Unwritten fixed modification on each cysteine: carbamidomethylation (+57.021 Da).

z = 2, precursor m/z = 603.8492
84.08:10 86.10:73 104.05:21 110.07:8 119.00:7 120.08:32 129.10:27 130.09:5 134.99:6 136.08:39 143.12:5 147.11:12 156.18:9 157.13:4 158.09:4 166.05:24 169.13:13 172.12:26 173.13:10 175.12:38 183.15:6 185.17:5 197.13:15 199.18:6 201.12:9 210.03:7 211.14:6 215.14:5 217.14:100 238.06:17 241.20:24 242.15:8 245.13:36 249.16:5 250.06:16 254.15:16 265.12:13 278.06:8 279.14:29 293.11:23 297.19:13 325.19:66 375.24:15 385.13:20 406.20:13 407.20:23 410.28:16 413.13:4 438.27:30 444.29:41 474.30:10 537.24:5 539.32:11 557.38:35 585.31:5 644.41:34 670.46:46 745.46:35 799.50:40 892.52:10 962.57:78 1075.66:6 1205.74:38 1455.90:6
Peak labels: y1 +R 175.12, y4 +GLV 444.29, y5 +I 557.38, y6 +L 670.46, y7 +E 799.50, y8 +Y 962.57, b2 +ML 245.13, b4 +YE 537.24, y1-NH3 158.09, a2 217.14, YE-CO internal 265.12, YE internal 293.11, LYE internal 406.20, immonium L/I 86.10, immonium M 104.05, immonium Y 136.08
Candidate sequences:
1. MLYELIGLVR (confident)
Theoretical neutral mass: 1205.6842 Da
Precursor mass error: -0.3 ppm
Intensity explained: 46%
Backbone bonds with an ion: 6 of 9
Protein match: Small ribosomal subunit protein bS6m (MRP17, P28778)
Species: Saccharomyces cerevisiae
Order not fixed by the main ion series: M1-L2, G7-V9

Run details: Species listed for the study: Chlamydomonas reinhardtii and Saccharomyces cerevisiae. Experimental condition: material: cell lysate; medium: full medium with 2% glucose; extract: GFP-Trap co-immunoprecipitation, on-bead tryptic digest. Digestion protease: trypsin. Acquisition was done on Q Exactive HF. Note that fragments of known charge are reported as if singly charged.